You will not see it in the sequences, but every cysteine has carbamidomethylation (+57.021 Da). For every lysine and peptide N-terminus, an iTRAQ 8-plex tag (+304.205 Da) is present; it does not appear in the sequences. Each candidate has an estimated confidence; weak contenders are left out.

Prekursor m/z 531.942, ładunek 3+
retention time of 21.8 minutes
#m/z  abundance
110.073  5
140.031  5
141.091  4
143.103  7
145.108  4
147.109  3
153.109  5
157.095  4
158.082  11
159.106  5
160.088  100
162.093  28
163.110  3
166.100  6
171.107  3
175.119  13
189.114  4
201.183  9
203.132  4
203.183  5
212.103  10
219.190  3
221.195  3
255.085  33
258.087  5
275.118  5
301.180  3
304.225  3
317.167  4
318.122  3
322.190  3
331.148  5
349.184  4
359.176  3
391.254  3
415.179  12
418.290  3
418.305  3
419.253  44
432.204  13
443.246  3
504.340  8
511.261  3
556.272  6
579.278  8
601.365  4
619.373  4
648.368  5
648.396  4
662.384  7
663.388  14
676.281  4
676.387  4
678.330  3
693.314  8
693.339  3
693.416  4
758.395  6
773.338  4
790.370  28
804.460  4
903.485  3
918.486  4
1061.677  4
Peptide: NLSGQPNFPCR
Estimated probability: 99%
PTMs: only the fixed ones
Theoretical neutral mass: 1592.8036 Da
Explained intensity: 31%
Cleavages seen: 8 of 10
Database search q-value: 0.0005
Residues whose order the peaks leave open: L2-S3, P9-C10
Fragment ions: b1+ (419.253); y6+ (790.370); y1+ (175.119); y3+ (432.204); y3-NH3+ (415.179); y4+ (579.278); a2+ (504.340); y5+ (693.314); b4+ (676.387); b3-H2O+ (601.365); y6-NH3+ (773.338); b3+ (619.373); y5-NH3+ (676.281); a4+ (648.396); b5+ (804.460); a1+ (391.254); y2-NH3+ (318.122)

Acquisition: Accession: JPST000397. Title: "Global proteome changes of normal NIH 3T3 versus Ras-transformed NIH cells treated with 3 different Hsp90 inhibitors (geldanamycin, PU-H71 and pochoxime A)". The biological material was derived from Mus musculus. The sample: material: cultured fibroblast cells; time: 24 h treatment; medium: DMEM with 10% fetal bovine serum; mixed in run: normal NIH-3T3 and Ras-transformed NIH-3T3 cells treated with vehicle (DMSO), geldanamycin, PU-H71 or pochoxime A. Protein cleavage by trypsin. Mass spectrometer: TripleTOF 5600.